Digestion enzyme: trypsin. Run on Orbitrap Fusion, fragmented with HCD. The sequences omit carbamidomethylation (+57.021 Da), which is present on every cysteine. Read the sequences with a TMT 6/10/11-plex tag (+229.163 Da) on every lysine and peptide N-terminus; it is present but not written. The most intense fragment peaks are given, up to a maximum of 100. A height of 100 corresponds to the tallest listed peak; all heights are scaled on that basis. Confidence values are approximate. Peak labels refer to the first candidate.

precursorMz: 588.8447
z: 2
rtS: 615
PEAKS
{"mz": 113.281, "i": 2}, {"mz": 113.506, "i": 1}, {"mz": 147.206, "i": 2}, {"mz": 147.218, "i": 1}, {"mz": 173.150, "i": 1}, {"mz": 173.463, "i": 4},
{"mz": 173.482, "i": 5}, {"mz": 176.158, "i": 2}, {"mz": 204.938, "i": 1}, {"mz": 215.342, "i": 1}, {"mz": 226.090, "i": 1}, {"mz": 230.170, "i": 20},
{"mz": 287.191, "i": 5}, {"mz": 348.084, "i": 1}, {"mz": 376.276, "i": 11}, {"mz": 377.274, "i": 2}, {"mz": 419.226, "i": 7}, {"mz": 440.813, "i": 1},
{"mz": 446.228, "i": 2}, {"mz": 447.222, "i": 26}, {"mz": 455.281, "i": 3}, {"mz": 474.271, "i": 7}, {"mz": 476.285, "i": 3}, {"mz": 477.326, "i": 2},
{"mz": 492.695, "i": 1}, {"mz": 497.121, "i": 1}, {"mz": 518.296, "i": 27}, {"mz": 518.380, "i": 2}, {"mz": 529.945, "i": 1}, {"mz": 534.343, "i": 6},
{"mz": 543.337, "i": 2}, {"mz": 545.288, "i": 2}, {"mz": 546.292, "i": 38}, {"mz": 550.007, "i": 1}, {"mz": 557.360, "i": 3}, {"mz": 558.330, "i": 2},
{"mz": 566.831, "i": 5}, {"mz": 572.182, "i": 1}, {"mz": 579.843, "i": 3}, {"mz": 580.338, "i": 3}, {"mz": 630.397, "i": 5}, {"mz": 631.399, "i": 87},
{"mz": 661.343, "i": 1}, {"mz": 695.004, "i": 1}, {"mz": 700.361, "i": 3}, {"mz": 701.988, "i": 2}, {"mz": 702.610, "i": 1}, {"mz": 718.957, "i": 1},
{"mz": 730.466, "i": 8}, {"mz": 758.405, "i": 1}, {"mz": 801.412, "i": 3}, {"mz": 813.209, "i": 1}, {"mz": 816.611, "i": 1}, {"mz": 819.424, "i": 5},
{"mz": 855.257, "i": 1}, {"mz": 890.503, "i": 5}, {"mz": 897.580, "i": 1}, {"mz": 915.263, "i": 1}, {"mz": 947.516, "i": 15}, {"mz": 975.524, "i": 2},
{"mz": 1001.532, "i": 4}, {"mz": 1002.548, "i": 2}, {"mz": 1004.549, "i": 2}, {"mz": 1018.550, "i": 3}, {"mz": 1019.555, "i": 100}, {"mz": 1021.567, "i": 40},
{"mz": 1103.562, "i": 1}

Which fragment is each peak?
230.170: tag ion | 287.191: b1 | 376.276: y1 | 419.226: a2 | 447.222: b2 | 477.326: y2 | 518.296: a3 | 534.343: y3 | 546.292: b3 | 579.843: prec-H2O^2 | 580.338: prec-NH3^2 | 631.399: y4 | 700.361: b5 | 730.466: y5 | 801.412: b6 | 890.503: y6

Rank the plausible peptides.
1. GCVPGTK (confidence 0.99)